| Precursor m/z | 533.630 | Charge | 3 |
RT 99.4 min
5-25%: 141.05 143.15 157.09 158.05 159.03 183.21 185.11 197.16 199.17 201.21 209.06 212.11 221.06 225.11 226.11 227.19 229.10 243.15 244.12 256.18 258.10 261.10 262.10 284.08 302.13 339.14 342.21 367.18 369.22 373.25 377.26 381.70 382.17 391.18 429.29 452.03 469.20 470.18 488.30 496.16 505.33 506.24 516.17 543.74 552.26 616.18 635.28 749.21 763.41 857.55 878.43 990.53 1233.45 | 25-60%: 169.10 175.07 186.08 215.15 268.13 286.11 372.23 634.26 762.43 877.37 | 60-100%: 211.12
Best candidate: LN[Ammonia-loss]GVELLDKETTRK
Assignment confidence: 0.70
Observed mass: 1597.868 Da
Interpreted peaks: 211.12 -> b2; 634.26 -> y5; 877.37 -> y7; 762.43 -> y6; 268.13 -> b3; 990.53 -> y8; 339.14 -> a4; 505.33 -> y4; 381.70 -> y6++; 635.28 -> y5 isotope; 878.43 -> y7 isotope; 552.26 -> y9++; 763.41 -> y6 isotope; 488.30 -> y4-NH3; 367.18 -> b4

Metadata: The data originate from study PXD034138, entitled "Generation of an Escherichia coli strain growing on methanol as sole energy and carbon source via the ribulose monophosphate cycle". The sample was prepared from Escherichia coli. Experimental condition: material: cells. Protein digestion was performed with trypsin. The data come from Orbitrap Fusion Lumos. Low-resolution MS/MS; allow 0.5 m/z on fragment masses.